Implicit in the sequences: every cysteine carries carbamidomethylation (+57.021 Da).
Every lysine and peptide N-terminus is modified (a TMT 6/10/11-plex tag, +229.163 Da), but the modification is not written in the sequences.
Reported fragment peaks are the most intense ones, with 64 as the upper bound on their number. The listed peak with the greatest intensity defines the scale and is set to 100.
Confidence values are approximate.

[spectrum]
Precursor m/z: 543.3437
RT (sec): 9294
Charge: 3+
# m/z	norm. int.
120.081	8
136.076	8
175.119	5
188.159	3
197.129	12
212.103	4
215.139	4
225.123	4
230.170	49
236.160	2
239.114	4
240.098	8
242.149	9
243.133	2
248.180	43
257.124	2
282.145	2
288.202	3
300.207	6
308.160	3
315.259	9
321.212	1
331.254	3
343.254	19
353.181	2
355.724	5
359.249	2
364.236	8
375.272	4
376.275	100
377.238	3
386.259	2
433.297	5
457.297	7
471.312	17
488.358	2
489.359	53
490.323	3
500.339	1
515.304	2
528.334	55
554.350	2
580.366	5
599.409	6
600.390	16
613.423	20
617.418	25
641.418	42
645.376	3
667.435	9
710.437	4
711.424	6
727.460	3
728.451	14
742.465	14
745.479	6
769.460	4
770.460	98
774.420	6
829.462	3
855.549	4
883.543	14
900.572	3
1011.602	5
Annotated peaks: 376.275 y1 +K; 489.359 y2 +I; 617.418 y3 +Q; 745.479 y4 +Q; 343.254 b1 +I; 471.312 b2 +Q; 528.334 b3 +G; 641.418 b4 +L; 770.460 b5 +E; 883.543 b6 +L; 1011.602 b7 +Q; 359.249 y1-17; 599.409 y3-18; 600.390 y3-17; 728.451 y4-17; 315.259 a1; 500.339 a3; 613.423 a4; 742.465 a5; 855.549 a6; 215.139 int(LE-28); 225.123 int(LE-18); 242.149 int(LQ); 243.133 int(LE); 257.124 int(QQ); 230.170 whole tag
What it could be: {"IQGLELQQIK": 0.99}
Mods: only the fixed ones | Monoisotopic mass: 1627.0074 Da | Backbone bonds with an ion: 9 of 9 | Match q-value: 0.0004 | Source protein: PX domain-containing protein kinase-like protein (PXK, Q7Z7A4) | Neutral mass: 1627.009 Da | Order not shown by the fragments: none

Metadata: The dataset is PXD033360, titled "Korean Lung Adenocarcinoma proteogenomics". In terms of species, the sample is from Homo sapiens. Conditions of this sample: material: lung tissue; clinical group: never-smoker lung adenocarcinoma without EGFR or ALK alteration; extract: tryptic peptides, high-pH reversed-phase fraction, global proteome; fraction: 14. Enzyme: trypsin. Setup: Q Exactive, HCD.